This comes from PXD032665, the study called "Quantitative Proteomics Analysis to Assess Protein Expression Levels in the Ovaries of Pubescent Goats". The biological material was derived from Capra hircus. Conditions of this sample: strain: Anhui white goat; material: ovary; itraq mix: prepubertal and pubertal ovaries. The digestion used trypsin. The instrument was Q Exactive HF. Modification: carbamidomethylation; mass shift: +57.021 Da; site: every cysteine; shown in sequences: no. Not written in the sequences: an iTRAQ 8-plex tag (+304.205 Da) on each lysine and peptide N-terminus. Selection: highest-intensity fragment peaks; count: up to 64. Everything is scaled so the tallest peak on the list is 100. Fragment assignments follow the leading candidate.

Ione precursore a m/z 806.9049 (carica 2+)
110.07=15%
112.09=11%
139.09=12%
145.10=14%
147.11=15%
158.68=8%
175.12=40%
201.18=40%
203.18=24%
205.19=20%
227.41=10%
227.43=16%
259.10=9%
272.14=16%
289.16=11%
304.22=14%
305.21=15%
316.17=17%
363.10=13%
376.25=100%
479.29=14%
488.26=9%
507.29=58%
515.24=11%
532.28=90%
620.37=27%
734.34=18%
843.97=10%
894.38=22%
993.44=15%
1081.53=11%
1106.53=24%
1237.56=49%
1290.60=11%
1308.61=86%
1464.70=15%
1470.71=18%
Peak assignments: y1 +R = 175.12; y2 +N = 289.16; y5 +AAT = 532.28; y7 +SD = 734.34; y8 +C = 894.38; y9 +V = 993.44; y10 +L = 1106.53; y11 +M = 1237.56; b1 +A = 376.25; b2 +M = 507.29; b3 +L = 620.37; b7 = 1081.53; y2-17 = 272.14; a2 = 479.29; imm(R-17) = 112.09; whole tag = 305.21
Plausible peptides:
1) AMLVCSDAATNR	99%
Calculated mass: 1611.8016 Da | Precursor error: -3.9 ppm | Share of listed intensity explained: 57% | Bond coverage: 8 of 11 | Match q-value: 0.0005 | Precursor neutral mass: 1611.795 Da | Order not shown by the fragments: S6-D7, A8-T10